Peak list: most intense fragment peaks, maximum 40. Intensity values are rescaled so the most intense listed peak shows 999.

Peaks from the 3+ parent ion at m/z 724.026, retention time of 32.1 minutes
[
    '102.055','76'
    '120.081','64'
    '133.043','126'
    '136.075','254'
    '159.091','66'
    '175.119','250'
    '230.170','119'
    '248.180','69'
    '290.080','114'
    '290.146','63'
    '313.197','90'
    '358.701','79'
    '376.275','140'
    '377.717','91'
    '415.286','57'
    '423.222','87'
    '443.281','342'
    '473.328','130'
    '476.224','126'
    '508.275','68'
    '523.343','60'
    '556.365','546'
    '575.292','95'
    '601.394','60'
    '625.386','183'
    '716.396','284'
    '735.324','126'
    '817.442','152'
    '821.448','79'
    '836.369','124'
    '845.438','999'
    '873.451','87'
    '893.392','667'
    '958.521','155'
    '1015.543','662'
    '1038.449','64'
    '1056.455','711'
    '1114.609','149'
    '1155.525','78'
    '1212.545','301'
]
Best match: (+229.16)-GGVIC(+57.02)ELGVYGTC(+57.02)VWDR (confident, 99%)
Modified residues: a TMT 6/10/11-plex tag on the N-terminus, carbamidomethylation on C5 and carbamidomethylation on C13
Calculated monoisotopic mass: 2169.0550 Da
Matched intensity: 84%
Source protein: Glutathione synthetase (CTHT_0023990, G0S540)
Precursor neutral mass: 2169.056 Da
Fragment assignments:
[
    '102.055','76' = imm(E)
    '120.081','64' = unassigned
    '133.043','126' = imm(C(cam))
    '136.075','254' = imm(Y)
    '159.091','66' = imm(W)
    '175.119','250' = y(1)+
    '230.170','119' = intact tag
    '248.180','69' = unassigned
    '290.080','114' = internal-C(+57.02)E
    '290.146','63' = y(2)+
    '313.197','90' = unassigned
    '358.701','79' = unassigned
    '376.275','140' = unassigned
    '377.717','91' = unassigned
    '415.286','57' = a(3)+
    '423.222','87' = unassigned
    '443.281','342' = b(3)+
    '473.328','130' = unassigned
    '476.224','126' = y(3)+
    '508.275','68' = unassigned
    '523.343','60' = unassigned
    '556.365','546' = b(4)+
    '575.292','95' = y(4)+
    '601.394','60' = unassigned
    '625.386','183' = unassigned
    '716.396','284' = b(5)+
    '735.324','126' = y(5)+
    '817.442','152' = a(6)+
    '821.448','79' = unassigned
    '836.369','124' = y(6)+
    '845.438','999' = b(6)+
    '873.451','87' = unassigned
    '893.392','667' = y(7)+
    '958.521','155' = b(7)+
    '1015.543','662' = b(8)+
    '1038.449','64' = y(8)-H2O+
    '1056.455','711' = y(8)+
    '1114.609','149' = b(9)+
    '1155.525','78' = y(9)+
    '1212.545','301' = y(10)+
]

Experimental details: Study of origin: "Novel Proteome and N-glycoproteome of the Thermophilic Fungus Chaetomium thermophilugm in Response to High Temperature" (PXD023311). Taxonomy: Thermochaetoides thermophila. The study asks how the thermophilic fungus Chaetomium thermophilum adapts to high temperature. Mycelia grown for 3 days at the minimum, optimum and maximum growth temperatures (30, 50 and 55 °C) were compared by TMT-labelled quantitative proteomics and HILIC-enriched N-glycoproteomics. The sample: strain: CGMCC 3.17990; material: mycelium; medium: CCM medium; time: 3 days growth; temperature: 30, 50 and 55 °C mixed in one TMT set; fraction: 9. Proteins were digested with trypsin. Fragment spectra were generated by HCD and measured on Q Exactive Plus.